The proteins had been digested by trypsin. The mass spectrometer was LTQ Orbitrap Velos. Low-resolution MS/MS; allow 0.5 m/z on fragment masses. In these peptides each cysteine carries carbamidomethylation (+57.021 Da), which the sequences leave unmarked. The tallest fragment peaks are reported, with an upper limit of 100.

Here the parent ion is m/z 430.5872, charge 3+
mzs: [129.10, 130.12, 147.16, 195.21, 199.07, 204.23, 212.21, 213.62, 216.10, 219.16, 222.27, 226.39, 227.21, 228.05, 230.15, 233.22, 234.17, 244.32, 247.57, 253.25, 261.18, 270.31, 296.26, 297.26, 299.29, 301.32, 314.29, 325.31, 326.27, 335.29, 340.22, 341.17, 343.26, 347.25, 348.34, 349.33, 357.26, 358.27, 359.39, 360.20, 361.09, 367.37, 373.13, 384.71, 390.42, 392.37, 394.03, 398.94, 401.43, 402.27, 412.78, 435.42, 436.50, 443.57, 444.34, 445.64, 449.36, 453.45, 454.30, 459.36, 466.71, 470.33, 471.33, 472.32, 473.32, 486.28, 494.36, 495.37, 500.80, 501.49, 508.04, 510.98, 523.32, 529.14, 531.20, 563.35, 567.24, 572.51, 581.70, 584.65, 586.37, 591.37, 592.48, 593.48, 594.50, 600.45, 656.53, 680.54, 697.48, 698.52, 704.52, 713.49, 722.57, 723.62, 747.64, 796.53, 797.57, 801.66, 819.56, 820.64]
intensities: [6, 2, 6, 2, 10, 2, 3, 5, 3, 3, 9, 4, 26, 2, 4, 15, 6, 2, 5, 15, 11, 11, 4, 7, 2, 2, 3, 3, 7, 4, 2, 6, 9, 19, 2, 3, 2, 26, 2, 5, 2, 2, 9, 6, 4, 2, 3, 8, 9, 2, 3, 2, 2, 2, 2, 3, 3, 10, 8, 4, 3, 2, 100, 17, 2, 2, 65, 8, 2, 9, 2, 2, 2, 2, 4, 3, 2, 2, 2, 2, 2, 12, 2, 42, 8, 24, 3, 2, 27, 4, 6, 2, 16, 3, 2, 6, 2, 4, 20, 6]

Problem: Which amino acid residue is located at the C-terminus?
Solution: Lysine, K.

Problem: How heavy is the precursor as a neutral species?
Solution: 1288.740 Da, i.e. (m/z − 1.00728) × 3.

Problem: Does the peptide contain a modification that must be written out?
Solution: No, none.

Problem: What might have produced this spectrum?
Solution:
- KTQIPEVFLSK - 99%

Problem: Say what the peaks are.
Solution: b4 at 471.33, y4 at 494.36, y5 at 593.48, b6 at 697.48, b3 at 358.27, y7 at 819.56, y3 at 347.25, y6 at 722.57, b4-H2O at 453.45, y7-H2O(2+) at 401.43, y4 isotope at 495.37, y5 isotope at 594.50, b7(2+) at 398.94, y5(2+) at 297.26, b7 at 796.53, y1 at 147.16, y7 isotope at 820.64, b6 isotope at 698.52, b2 at 230.15, y6 isotope at 723.62, b2-H2O at 212.21, b3 isotope at 359.39, b7 isotope at 797.57